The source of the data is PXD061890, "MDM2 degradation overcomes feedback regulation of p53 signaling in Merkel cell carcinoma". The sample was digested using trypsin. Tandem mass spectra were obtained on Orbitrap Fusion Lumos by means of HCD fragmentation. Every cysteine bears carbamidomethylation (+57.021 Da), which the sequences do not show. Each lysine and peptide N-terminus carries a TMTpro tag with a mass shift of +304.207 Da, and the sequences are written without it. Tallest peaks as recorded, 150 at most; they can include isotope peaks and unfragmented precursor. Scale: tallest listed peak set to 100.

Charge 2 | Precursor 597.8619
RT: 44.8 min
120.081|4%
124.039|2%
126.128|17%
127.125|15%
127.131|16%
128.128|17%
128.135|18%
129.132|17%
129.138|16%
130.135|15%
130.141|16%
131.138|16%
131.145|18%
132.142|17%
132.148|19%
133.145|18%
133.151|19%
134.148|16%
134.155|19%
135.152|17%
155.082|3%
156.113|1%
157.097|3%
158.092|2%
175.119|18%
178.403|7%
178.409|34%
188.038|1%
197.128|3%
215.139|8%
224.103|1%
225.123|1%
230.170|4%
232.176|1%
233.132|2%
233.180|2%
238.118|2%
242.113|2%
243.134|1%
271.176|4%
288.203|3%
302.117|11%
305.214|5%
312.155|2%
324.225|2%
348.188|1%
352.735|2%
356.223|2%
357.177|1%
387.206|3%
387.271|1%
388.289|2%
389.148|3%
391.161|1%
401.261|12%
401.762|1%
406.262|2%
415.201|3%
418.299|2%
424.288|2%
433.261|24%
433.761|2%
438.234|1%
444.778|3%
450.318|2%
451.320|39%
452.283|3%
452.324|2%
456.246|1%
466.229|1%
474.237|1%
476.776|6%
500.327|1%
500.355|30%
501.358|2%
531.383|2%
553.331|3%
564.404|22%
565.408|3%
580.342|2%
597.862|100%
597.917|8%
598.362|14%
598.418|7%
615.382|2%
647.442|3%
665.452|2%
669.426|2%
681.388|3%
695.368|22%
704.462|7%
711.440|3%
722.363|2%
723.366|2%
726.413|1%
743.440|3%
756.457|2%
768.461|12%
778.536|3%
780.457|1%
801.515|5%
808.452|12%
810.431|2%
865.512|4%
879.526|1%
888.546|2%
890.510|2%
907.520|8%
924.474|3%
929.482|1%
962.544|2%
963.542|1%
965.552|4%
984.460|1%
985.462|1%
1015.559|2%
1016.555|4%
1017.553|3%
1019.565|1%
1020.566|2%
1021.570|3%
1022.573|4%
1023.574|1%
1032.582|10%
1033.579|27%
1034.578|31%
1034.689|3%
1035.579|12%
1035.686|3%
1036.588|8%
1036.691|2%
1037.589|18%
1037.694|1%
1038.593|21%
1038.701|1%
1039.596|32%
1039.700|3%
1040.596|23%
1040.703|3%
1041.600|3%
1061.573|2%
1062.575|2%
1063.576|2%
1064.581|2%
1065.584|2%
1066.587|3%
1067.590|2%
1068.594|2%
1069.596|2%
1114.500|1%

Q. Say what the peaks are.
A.
175.119  y1
288.203  y2
387.271  y3
500.355  y4
615.382  y5
743.440  y6
452.283  b1
580.342  b2
695.368  b3
808.452  b4
907.520  b5
158.092  y1-17
271.176  y2-17
726.413  y6-17
424.288  a1
780.457  a4
879.526  a5
597.862  prec(2+)
120.081  imm(F)
305.214  tag ion
126.128  tag reporter
127.125  tag reporter
127.131  tag reporter
128.128  tag reporter
128.135  tag reporter
129.132  tag reporter
129.138  tag reporter
130.135  tag reporter
130.141  tag reporter
131.138  tag reporter
131.145  tag reporter
132.142  tag reporter
132.148  tag reporter
133.145  tag reporter
133.151  tag reporter
134.148  tag reporter
134.155  tag reporter
135.152  tag reporter
501.358  y4 isotope
598.362  prec(2+) isotope

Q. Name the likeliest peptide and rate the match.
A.
1. FQDLVLR (firm)
Further peaks fit a co-eluting peptide: TFQENLSAFK, 3+, precursor 598.34. Ions: y1 451.320, b2 553.331, y3 669.426, b3 681.388, y4 756.457, b4 810.431, b5 924.474